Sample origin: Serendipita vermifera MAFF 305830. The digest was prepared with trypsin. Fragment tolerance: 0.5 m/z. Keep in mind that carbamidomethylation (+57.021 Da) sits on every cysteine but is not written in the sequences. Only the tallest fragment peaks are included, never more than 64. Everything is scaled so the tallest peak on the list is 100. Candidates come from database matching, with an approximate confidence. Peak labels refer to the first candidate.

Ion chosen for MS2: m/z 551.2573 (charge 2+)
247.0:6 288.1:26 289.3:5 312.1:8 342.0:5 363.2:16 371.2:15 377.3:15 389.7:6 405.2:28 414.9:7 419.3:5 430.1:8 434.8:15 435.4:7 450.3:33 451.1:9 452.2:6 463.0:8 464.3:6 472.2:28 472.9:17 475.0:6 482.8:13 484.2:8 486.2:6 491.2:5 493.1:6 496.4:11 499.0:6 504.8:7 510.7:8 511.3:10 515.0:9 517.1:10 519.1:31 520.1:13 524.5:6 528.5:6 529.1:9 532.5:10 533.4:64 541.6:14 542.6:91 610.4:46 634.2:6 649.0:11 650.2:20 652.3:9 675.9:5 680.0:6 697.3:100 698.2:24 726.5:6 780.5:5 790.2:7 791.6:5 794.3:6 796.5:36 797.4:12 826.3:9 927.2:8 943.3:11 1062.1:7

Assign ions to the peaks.
288.1 [b3-H2O+], 363.2 [y3+], 377.3 [a4+], 405.2 [b4+], 450.3 [y4+], 451.1 [y4+ 13C], 472.2 [y8++], 542.6 [precursor-H2O++], 610.4 [y5+], 634.2 [b6-H2O+], 652.3 [b6+], 697.3 [y6+], 698.2 [y6+ 13C], 796.5 [y7+], 797.4 [y7+ 13C], 826.3 [b8+], 943.3 [y8+]

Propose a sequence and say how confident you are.
ASFVSCSSTR
Match probability: 99%
Close rivals: none found

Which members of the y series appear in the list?
y3, y4, y5, y6, y7 and y8.

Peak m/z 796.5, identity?
The identity of the m/z 796.5 peak is y7+: the last 7 residues (VSCSSTR), charge 1+.

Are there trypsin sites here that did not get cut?
Zero.